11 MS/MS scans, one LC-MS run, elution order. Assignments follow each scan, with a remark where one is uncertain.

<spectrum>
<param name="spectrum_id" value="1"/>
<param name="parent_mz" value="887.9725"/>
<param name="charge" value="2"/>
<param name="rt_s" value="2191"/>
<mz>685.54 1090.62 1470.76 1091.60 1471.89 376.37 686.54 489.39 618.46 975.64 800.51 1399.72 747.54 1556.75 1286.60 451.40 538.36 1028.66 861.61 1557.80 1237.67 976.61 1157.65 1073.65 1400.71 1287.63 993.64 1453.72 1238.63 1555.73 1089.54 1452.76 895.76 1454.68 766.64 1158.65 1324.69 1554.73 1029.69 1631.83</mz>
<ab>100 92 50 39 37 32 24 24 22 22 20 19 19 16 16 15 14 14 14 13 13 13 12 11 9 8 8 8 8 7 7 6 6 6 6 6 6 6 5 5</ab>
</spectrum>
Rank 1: (itraq8)-AIEENNN(deam)FSK(itraq8)
Match confidence: 0.50
Could also be: (itraq8)-ALEENNN(deam)FSK(itraq8) - 0.50
Mass alone cannot separate the I and L versions.
Peak assignments (first sequence): 376.37 b1; 451.40 y1; 489.39 b2; 538.36 y2; 618.46 b3; 685.54 y3; 686.54 y3 isotope; 747.54 b4; 800.51 y4; 861.61 b5; 975.64 b6; 976.61 b6 isotope; 1028.66 y6; 1029.69 y6 isotope; 1073.65 b7-NH3; 1090.62 b7; 1091.60 b7 isotope; 1157.65 y7; 1158.65 y7 isotope; 1237.67 b8; 1238.63 b8 isotope; 1286.60 y8; 1287.63 y8 isotope; 1324.69 b9; 1399.72 y9; 1400.71 y9 isotope

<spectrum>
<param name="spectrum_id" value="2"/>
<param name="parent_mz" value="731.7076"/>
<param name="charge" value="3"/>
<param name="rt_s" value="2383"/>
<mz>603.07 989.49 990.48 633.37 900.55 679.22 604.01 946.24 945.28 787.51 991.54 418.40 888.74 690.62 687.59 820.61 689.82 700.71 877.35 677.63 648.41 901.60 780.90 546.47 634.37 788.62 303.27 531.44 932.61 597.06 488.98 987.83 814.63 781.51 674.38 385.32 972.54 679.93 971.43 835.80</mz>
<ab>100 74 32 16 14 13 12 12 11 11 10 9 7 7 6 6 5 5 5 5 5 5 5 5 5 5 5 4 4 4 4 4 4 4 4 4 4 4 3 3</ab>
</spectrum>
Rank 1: (itraq8)-LLSSDRLN(deam)GPSDSNEQR
Match confidence: 0.99
Monoisotopic mass: 2192.0976 Da | Intensity explained: 66% | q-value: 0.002
Peak assignments: 303.27 y2; 418.40 b1; 488.98 b6++; 531.44 b2; 546.47 y4; 603.07 b8++; 633.37 y5; 634.37 y5 isotope; 679.93 b10++; 780.90 b12++; 820.61 b5; 888.74 y16++; 932.61 y8; 946.24 b15++; 989.49 y9; 990.48 y9 isotope

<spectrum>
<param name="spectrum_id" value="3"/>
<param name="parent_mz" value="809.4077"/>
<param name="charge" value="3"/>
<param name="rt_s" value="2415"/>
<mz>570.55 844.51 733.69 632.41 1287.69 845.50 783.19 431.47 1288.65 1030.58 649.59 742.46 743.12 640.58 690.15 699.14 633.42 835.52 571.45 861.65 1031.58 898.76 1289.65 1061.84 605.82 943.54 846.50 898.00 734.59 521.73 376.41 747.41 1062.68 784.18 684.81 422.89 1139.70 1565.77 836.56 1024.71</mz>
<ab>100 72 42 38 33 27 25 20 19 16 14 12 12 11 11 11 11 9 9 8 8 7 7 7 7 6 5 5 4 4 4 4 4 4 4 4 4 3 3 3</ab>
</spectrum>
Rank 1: (itraq8)-ALRTDYN(deam)ASVSVPDSSGPER
Match confidence: 0.98
Monoisotopic mass: 2425.2028 Da | Intensity explained: 87% | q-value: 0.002
Peak assignments: 376.41 b1; 422.89 y8++; 431.47 b5++; 570.55 b7++; 605.82 b8++; 632.41 y6; 633.42 y6 isotope; 640.58 b9-H2O++; 649.59 b9++; 690.15 b10-H2O++; 699.14 b10++; 733.69 b11-H2O++; 742.46 b11++; 747.41 y7; 783.19 b12-H2O++ or y15++; 844.51 y8; 845.50 y8 isotope; 861.65 b5; 898.00 b14++; 943.54 y9; 1024.71 b6; 1030.58 y10; 1031.58 y10 isotope; 1139.70 b7; 1287.69 y13; 1288.65 y13 isotope; 1565.77 y15

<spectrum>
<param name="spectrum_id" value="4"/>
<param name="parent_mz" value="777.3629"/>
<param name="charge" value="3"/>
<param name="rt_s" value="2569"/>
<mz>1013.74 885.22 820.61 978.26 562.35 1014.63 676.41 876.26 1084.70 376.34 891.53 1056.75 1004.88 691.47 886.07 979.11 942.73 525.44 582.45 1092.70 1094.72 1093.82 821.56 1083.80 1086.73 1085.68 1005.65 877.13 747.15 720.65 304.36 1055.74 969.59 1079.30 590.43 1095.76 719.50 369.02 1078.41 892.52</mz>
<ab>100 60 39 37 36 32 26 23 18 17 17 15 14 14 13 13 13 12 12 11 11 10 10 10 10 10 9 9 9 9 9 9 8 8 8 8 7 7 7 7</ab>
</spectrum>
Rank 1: (itraq8)-AADEEAFED(-h2o)NSEEYIRR
Match confidence: 0.35
Could also be: (itraq8)-AADEEAFEDNS(-h2o)EEYIRR - 0.25; (itraq8)-AADEEAFEDNSE(-h2o)EYIRR - 0.15; (itraq8)-AADEEAFEDNSEE(-h2o)YIRR - 0.05; anything else - 0.20
The fragments leave the site open.
Peak assignments (first sequence): 304.36 y4++; 369.02 y5++; 376.34 b1; 562.35 b3; 582.45 y9++; 590.43 y4-NH3 or y14+++; 691.47 b4; 719.50 y5-NH3; 720.65 y11++; 747.15 y12-H2O++; 820.61 y13++; 885.22 y14++; 891.53 b6; 892.52 b6 isotope; 942.73 y15++; 978.26 y16++; 1078.41 b16++

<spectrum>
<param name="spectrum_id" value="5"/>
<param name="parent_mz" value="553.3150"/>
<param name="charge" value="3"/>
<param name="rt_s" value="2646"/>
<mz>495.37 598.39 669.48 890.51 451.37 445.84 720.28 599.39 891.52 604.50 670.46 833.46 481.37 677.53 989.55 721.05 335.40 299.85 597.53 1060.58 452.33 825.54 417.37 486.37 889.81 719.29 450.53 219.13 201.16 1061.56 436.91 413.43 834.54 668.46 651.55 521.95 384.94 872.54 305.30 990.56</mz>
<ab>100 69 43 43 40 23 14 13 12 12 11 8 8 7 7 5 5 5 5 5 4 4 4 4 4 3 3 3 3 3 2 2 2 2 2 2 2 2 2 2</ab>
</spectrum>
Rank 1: (itraq8)-N(deam)GQDLGVAFK(itraq8)
Match confidence: 0.90
Monoisotopic mass: 1656.9296 Da | Intensity explained: 89% | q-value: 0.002
Peak assignments: 299.85 y2++; 335.40 y3++; 413.43 y5++; 417.37 b5++; 436.91 b6-H2O++; 445.84 b6++; 451.37 y1; 452.33 y1 isotope; 486.37 b7-H2O++; 495.37 b7++; 598.39 y2; 599.39 y2 isotope; 604.50 b9++; 669.48 y3; 670.46 y3 isotope; 720.28 b4; 825.54 y5; 833.46 b5; 834.54 b5 isotope; 890.51 b6; 891.52 b6 isotope; 989.55 b7; 990.56 b7 isotope; 1060.58 b8; 1061.56 b8 isotope

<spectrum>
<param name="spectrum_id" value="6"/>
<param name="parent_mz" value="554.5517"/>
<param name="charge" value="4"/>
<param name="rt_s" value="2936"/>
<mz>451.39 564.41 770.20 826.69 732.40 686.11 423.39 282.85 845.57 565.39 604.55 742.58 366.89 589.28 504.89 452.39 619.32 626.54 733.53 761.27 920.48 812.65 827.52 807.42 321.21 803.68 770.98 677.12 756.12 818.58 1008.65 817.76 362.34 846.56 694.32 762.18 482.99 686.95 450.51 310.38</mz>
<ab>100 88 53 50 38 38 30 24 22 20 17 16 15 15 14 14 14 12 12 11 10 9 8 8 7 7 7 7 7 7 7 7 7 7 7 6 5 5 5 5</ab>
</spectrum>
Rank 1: (itraq8)-GPC(cam)IIYNEDN(deam)GIIK(itraq8)
Match confidence: 0.85
Could also be: (itraq8)-GPC(cam)IIYN(deam)EDNGIIK(itraq8) - 0.05
The fragments leave the site open.
Monoisotopic mass: 2214.1816 Da | Intensity explained: 81% | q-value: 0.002
Peak assignments (first sequence): 282.85 y2++; 362.34 b1; 366.89 b4++; 423.39 b5++; 451.39 y1; 452.39 y1 isotope; 482.99 y6++; 504.89 b6++; 564.41 y2; 565.39 y2 isotope; 604.55 y8++; 619.32 b3; 626.54 b8++; 686.11 y9++; 732.40 b4; 733.53 b4 isotope; 742.58 y10++; 770.20 b11++; 826.69 b12++; 845.57 b5; 846.56 b5 isotope; 1008.65 b6

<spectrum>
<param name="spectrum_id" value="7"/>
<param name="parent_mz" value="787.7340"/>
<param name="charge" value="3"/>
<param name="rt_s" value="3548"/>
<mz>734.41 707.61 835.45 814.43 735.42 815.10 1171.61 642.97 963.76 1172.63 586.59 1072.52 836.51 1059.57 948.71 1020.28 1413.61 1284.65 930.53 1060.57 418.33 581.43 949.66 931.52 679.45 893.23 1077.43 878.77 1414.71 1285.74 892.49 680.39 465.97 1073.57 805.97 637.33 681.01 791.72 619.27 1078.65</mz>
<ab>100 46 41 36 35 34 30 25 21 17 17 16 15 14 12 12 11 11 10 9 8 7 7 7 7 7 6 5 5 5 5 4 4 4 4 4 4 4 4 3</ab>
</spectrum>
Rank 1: (itraq8)-LYSSSDDVIELTPSNFNR
Match confidence: 0.99
Monoisotopic mass: 2360.1803 Da | Intensity explained: 84% | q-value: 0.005 | Specificity: one end was not made by the enzyme
Peak assignments: 418.33 b1; 581.43 b2; 586.59 b8++ or y10-H2O++; 619.27 y5-H2O; 637.33 y5; 642.97 b9++; 707.61 b10++; 734.41 y6; 735.42 y6 isotope; 814.43 b12++; 835.45 y7; 836.51 y7 isotope; 930.53 y8-H2O; 948.71 y8; 949.66 y8 isotope; 963.76 b15++; 1059.57 y9-H2O; 1060.57 y9-H2O isotope; 1072.52 b7; 1073.57 b7 isotope; 1077.43 y9; 1171.61 b8; 1172.63 b8 isotope; 1284.65 b9; 1285.74 b9 isotope; 1413.61 b10; 1414.71 b10 isotope

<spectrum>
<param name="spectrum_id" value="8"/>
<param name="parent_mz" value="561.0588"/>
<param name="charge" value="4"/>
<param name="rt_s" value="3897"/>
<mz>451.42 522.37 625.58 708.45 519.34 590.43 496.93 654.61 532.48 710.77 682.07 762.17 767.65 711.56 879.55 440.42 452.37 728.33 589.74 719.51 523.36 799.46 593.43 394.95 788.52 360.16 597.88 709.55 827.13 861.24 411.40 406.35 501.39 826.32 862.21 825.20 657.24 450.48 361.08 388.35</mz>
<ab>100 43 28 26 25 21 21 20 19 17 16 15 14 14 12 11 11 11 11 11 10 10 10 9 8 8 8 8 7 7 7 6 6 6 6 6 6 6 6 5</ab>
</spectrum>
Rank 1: (itraq8)-TIAEC(cam)LADELIN(deam)AAK(itraq8)
Match confidence: 0.98
Monoisotopic mass: 2240.2184 Da | Intensity explained: 77% | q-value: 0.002
Peak assignments: 406.35 b1; 411.40 y5++; 440.42 b5++; 451.42 y1; 452.37 y1 isotope; 501.39 b2-H2O; 519.34 b2; 522.37 y2; 523.36 y2 isotope; 532.48 y7++ or b7++; 589.74 y8++ or b8++; 590.43 b3; 593.43 y3; 625.58 y9++; 654.61 b9++; 682.07 y10++; 708.45 y4; 709.55 y4 isotope; 710.77 b10++; 719.51 b4; 762.17 y11++; 767.65 b11++; 825.20 b12++; 879.55 b5

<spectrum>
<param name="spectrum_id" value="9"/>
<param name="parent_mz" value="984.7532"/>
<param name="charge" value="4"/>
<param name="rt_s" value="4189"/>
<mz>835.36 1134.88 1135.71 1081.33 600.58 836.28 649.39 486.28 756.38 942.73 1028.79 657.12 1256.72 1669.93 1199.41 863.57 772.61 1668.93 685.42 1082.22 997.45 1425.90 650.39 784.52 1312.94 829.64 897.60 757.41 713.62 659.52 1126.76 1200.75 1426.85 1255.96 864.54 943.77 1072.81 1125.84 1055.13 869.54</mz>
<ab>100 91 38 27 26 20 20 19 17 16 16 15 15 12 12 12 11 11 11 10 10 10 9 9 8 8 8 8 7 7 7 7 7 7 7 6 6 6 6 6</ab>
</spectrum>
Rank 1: no reliable match

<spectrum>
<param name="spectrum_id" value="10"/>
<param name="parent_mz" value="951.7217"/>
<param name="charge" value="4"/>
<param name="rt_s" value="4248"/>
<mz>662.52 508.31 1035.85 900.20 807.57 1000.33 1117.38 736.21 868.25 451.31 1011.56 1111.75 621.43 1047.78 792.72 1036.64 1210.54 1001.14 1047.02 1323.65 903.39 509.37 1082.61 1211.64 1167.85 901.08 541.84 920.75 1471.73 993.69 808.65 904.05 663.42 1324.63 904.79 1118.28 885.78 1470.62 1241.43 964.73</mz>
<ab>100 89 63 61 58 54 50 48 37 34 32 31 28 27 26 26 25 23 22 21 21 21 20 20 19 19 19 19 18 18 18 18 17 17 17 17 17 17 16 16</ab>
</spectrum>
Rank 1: (itraq8)-SLSYTGSRLSDVSISQPEADGSGGM(ox)FSSTAGK(itraq8)
Match confidence: 0.85
Could also be: anything else - 0.15
Monoisotopic mass: 3802.8781 Da | Intensity explained: 32%
Peak assignments: 451.31 y1; 508.31 y2; 509.37 y2 isotope; 736.21 b11++; 885.78 b14++; 964.73 y26+++ or y17-H2O++; 993.69 b16++; 1000.33 b7; 1001.14 b7 isotope; 1117.38 y20++; 1471.73 b11

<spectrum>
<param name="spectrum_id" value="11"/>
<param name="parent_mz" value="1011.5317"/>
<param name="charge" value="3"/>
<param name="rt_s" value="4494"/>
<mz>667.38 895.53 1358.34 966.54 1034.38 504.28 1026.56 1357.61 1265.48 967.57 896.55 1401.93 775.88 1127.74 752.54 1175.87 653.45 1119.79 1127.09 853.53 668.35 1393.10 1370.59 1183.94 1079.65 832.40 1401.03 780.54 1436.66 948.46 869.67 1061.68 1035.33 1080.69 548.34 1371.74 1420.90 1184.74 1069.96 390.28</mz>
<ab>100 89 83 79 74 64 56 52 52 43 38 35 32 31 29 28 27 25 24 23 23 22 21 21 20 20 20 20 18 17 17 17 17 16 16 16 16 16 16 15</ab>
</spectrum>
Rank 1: (itraq8)-YGQVTP(ox)LEIDILYQLADLYNASGR
Match confidence: 0.50
Could also be: anything else - 0.50
Peak assignments: 390.28 y4; 504.28 y5; 653.45 b3; 667.38 y6; 668.35 y6 isotope; 752.54 b4; 780.54 y7; 832.40 b12++; 853.53 b5; 895.53 y8; 896.55 y8 isotope; 948.46 y9-H2O or b6-H2O; 966.54 y9 or b6; 1034.38 y18++ or b15++; 1061.68 b7-H2O or y10-H2O; 1069.96 b16++; 1079.65 y10 or b7; 1127.09 b17++; 1183.94 b18++; 1265.48 b19++; 1357.61 b21++; 1370.59 y12; 1371.74 y12 isotope; 1420.90 b23-H2O++

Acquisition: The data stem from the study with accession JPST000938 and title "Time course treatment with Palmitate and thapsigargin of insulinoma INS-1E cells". Sample origin: Rattus rattus. Conditions of this sample: material: INS-1E insulinoma cells; strain: INS-1E. The proteins underwent trypsin digestion. Instrument: LTQ Orbitrap Velos (fragmentation by CID). MS2 resolution: low (0.5 m/z tolerance).